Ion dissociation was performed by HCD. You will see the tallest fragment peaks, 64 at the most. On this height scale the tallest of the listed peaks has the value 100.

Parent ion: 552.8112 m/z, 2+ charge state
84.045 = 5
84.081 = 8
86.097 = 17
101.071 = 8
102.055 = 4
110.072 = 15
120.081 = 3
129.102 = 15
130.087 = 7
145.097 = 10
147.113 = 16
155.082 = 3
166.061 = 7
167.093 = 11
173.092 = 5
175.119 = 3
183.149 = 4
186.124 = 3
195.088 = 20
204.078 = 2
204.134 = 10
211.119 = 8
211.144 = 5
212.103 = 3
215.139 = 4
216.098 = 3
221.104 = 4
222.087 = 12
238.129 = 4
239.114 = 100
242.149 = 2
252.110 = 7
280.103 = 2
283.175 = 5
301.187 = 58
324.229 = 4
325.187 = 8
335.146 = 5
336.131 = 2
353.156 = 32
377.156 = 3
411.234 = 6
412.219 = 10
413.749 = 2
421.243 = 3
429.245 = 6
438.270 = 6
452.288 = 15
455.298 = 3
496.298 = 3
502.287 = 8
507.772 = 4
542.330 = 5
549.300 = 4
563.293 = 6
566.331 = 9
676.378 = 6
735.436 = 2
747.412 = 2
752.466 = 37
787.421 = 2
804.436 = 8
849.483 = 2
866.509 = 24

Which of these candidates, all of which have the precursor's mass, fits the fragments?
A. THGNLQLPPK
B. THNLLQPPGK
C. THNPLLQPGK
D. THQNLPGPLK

Choice C (THNPLLQPGK). Matches among the b and y ions: 4 for A, 9 for B, 13 for C and 4 for D.

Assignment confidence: very high, 99%
Fragment assignments:
m/z 239.114: b2
m/z 301.187: y3
m/z 752.466: y7
m/z 353.156: b3
m/z 866.509: y8
m/z 86.097: immonium L/I
m/z 147.113: y1
m/z 110.072: immonium H
m/z 129.102: y1-18
m/z 452.288: PLLQ internal
m/z 412.219: y4-17
m/z 204.134: y2
m/z 211.119: a2
m/z 325.187: NPL internal
m/z 101.071: immonium Q
m/z 84.081: immonium K-17
m/z 804.436: b7
m/z 502.287: y9^2+
m/z 130.087: y1-17
m/z 252.110: HN internal
m/z 411.234: y4-18
m/z 438.270: NPLL internal
m/z 429.245: y4
m/z 563.293: b5
m/z 676.378: b6
m/z 84.045: immonium Q-17
m/z 542.330: y5
m/z 335.146: b3-18
m/z 211.144: PL internal
m/z 283.175: y3-18
m/z 324.229: PLL internal
m/z 221.104: b2-18
m/z 183.149: PL-28 internal
m/z 155.082: PG internal
m/z 212.103: NP internal
m/z 186.124: y2-18
m/z 336.131: b3-17
m/z 242.149: LQ internal
m/z 849.483: y8-17
m/z 735.436: y7-17